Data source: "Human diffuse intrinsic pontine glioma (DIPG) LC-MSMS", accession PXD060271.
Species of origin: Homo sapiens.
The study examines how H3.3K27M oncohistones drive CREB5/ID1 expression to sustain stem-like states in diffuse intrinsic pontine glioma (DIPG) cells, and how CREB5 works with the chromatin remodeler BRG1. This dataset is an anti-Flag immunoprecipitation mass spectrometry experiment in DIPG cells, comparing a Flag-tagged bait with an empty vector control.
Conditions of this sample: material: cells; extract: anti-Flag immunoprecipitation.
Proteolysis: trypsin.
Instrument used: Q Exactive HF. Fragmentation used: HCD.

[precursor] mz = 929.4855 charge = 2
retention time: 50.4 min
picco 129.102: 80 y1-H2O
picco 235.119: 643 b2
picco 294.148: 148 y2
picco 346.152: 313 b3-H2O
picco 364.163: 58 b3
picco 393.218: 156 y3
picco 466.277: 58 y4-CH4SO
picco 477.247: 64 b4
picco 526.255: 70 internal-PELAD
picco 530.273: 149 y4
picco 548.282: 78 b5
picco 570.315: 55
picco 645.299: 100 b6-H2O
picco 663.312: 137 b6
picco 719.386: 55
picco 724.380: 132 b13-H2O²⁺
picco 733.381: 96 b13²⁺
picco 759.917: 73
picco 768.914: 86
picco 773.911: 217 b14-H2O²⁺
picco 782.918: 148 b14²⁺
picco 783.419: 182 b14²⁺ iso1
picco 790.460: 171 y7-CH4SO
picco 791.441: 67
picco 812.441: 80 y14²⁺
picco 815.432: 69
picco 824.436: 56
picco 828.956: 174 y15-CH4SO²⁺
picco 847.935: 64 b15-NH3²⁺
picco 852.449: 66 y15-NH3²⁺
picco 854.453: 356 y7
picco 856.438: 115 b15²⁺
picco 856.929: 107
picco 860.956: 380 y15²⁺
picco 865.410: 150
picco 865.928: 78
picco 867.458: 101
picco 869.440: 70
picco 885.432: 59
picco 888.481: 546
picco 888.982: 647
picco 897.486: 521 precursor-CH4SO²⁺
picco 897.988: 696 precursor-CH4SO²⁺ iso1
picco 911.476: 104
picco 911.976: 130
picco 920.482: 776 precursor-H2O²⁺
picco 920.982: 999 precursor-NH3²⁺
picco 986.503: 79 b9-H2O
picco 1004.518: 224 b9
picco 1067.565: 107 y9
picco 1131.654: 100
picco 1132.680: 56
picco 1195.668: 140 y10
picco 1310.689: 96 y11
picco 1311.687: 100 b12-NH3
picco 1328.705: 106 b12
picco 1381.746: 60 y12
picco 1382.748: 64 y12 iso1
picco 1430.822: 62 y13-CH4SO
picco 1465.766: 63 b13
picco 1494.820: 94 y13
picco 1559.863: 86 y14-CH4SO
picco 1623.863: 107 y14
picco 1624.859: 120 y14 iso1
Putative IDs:
- HPELADKNVPNLHVM[+15.9949]K - almost certain, 99%
Monoisotopic mass: 1856.9567 Da | Precursor error: -0.1 ppm | Share of listed intensity explained: 77% | Cleavages seen: 12 of 15 | Measured neutral mass: 1856.956 Da | Order not shown by the fragments: N8-V9, P10-L12